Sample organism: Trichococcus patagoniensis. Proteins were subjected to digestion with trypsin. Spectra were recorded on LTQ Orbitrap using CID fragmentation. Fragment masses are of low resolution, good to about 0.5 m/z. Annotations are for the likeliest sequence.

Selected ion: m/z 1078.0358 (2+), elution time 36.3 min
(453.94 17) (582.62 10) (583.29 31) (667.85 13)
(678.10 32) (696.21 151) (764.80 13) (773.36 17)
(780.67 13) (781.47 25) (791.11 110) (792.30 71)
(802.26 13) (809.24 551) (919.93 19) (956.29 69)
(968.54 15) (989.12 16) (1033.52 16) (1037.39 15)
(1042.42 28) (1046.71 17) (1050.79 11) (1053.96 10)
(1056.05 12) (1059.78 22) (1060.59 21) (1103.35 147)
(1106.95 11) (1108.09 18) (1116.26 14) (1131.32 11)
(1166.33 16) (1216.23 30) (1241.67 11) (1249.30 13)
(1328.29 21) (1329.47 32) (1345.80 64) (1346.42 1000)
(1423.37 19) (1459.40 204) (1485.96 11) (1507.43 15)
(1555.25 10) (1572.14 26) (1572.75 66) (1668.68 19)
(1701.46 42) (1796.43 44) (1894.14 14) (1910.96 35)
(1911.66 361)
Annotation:
m/z 1346.42: y11
m/z 1459.40: y12 +I
m/z 1572.75: y13 +L
m/z 1701.46: y14 +E
m/z 696.21: b6
m/z 809.24: b7 +I
m/z 1166.33: b10 +PME
m/z 1796.43: b15
m/z 1911.66: b16 +D
m/z 956.29: b16 2+
m/z 1328.29: y11-H2O
m/z 1329.47: y11-NH3
m/z 678.10: b6-H2O
m/z 791.11: b7-H2O
m/z 781.47: a7
Assignment: TNTHELIPMENFQIQDPK, 99%
Modifications: none
Molecular formula: C94H147N25O31S
Precursor error: +7.2 ppm
Share of listed intensity explained: 76%
Cleavages seen: 7 of 17
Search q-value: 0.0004
Protein's organism: Trichococcus patagoniensis
Neutral mass: 2154.057 Da